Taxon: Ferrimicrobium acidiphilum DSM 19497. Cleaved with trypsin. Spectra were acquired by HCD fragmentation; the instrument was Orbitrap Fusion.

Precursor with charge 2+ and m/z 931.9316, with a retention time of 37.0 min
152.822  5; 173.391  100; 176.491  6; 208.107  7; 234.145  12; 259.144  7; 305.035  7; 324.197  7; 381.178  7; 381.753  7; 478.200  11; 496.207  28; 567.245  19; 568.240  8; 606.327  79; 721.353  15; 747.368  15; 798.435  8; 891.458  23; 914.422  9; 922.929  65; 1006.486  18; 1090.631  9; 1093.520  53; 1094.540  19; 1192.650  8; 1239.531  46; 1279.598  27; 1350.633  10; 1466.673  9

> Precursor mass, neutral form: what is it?
Neutral mass = 2 × (m/z − 1.00728) = 1861.849 Da.

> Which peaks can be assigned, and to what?
208.107 b2-18; 234.145 y2; 381.178 b4-17; 496.207 b5-17; 567.245 b6-17; 606.327 y5; 721.353 y6; 891.458 y8; 922.929 prec-18^2+; 1006.486 y9; 1093.520 y10; 1239.531 b12-18; 1279.598 y11; 1350.633 y12

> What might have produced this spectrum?
QPATDAWSDGLDPFQSK, 99%